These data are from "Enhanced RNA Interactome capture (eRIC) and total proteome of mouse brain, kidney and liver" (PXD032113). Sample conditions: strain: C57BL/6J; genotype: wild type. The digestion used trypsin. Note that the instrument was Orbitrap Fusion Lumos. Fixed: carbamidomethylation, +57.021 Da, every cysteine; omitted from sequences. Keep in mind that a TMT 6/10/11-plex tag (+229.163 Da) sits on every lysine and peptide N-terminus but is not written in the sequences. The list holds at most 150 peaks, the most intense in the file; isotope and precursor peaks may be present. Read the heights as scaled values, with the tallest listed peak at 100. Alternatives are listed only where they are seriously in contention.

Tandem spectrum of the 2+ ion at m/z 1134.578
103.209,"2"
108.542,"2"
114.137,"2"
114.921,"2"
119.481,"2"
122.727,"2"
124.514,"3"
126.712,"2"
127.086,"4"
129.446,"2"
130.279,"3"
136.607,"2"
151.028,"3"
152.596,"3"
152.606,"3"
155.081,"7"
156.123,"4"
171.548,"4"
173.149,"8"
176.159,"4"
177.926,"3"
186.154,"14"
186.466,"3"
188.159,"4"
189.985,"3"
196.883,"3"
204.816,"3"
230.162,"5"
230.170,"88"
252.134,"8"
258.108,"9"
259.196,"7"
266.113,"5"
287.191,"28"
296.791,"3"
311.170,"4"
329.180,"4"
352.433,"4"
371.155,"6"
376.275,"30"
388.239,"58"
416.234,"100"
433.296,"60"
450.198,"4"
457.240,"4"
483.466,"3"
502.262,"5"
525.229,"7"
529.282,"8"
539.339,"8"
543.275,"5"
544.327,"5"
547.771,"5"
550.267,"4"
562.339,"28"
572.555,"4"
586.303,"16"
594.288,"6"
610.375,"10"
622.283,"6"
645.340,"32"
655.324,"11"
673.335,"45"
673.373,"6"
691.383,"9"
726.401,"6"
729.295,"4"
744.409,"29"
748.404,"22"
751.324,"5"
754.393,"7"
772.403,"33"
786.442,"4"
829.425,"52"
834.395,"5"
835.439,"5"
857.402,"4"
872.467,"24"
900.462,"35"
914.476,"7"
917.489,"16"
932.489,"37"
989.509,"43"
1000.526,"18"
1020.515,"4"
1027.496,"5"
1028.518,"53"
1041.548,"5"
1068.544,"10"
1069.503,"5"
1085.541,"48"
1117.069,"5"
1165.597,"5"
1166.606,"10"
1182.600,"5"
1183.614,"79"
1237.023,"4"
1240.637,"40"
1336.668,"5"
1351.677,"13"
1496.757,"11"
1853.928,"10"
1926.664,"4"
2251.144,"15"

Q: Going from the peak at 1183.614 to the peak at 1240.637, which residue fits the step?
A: The gap amounts to 57.023; the matching residue is glycine (G) at residue mass 57.021.

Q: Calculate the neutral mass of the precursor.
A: 2267.141 Da, found by subtracting 1.00728 from the m/z and multiplying the difference by 2.

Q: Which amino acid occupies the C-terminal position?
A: Lysine [K].

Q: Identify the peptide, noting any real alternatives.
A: GEP[Oxidation]GSVGAQGPPGPSGEEGK
Match confidence: 0.90
Could also be: n/a

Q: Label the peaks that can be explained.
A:
m/z 127.09: internal GP-CO
m/z 155.08: internal GP
m/z 230.17: tag ion
m/z 252.13: internal GPP
m/z 258.11: internal P[Oxidation]GS
m/z 259.20: a1
m/z 287.19: b1
m/z 371.16: internal PSGE
m/z 376.28: y1
m/z 388.24: a2
m/z 416.23: b2
m/z 433.30: y2
m/z 525.23: internal PGPSGE
m/z 529.28: b3
m/z 544.33: y3-H2O
m/z 562.34: y3
m/z 586.30: b4
m/z 645.34: a5
m/z 655.32: b5-H2O
m/z 673.34: b5
m/z 673.37: y4-H2O
m/z 691.38: y4
m/z 744.41: a6
m/z 748.40: y5
m/z 754.39: b6-H2O
m/z 772.40: b6
m/z 829.43: b7
m/z 835.44: y6
m/z 872.47: a8
m/z 900.46: b8
m/z 914.48: y7-H2O
m/z 932.49: y7
m/z 989.51: y8
m/z 1000.53: a9
m/z 1028.52: b9
m/z 1068.54: y9-H2O
m/z 1085.54: b10
m/z 1165.60: y10-H2O
m/z 1182.60: b11
m/z 1183.61: y10
m/z 1240.64: y11
m/z 1336.67: b13
m/z 1351.68: y12-NH3
m/z 1496.76: y14